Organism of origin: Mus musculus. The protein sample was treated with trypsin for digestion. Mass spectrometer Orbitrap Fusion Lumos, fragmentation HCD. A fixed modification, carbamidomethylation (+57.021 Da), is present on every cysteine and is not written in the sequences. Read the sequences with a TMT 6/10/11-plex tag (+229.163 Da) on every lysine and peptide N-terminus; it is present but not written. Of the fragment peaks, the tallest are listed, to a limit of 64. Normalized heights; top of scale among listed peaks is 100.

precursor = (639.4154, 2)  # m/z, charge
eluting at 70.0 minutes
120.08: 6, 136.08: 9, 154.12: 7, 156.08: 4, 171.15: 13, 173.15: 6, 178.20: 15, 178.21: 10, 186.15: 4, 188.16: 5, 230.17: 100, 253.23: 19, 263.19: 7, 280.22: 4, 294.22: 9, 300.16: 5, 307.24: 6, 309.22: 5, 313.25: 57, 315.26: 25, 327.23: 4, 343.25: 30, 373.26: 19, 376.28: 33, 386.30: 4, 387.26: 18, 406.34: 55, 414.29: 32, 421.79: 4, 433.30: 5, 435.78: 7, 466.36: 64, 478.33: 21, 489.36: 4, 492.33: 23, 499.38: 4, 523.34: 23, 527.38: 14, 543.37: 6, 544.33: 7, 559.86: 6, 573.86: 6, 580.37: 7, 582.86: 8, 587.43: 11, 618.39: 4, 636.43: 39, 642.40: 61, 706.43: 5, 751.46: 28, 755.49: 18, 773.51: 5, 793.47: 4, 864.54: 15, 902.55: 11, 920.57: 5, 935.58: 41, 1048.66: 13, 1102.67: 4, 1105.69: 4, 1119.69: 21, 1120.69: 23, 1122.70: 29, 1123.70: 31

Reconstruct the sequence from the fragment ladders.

The precursor has m/z 639.4154 and charge 2+, which gives a neutral mass of 1276.816 Da.

The y ladder begins at 19.018 (water plus a proton) and is read from the C-terminus:
y1 376.28: +357.26 = K(+229.16)
y2 523.34: +147.06 = F
y3 636.43: +113.09 = L/I
y4 751.46: +115.03 = D
y5 864.54: +113.08 = L/I
y6 935.58: +71.04 = A
Subtract the last y ion from the whole peptide (MH+): 342.24 = L/I with the terminal +229.16

Beginning at a proton (1.007), read the b ions from the N-terminus:
b1 343.25: +342.24 = L/I with the terminal +229.16
b2 414.29: +71.04 = A
b3 527.38: +113.09 = L/I
b4 642.40: +115.02 = D
b5 755.49: +113.09 = L/I
b6 902.55: +147.06 = F
From the final b ion to the whole peptide (MH+ minus water): 357.26 = K(+229.16)

For the matched peptide, IAIDLFK, the calculated mass is 1276.816 Da. These steps cannot tell L from I.

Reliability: 0.99
Annotated peaks: 376.28: y1+, 523.34: y2+, 636.43: y3+, 751.46: y4+, 864.54: y5+, 935.58: y6+, 343.25: b1+, 414.29: b2+, 527.38: b3+, 642.40: b4+, 755.49: b5+, 902.55: b6+, 315.26: a1+, 386.30: a2+, 499.38: a3+, 300.16: internal AID, 120.08: imm(F), 230.17: tag ion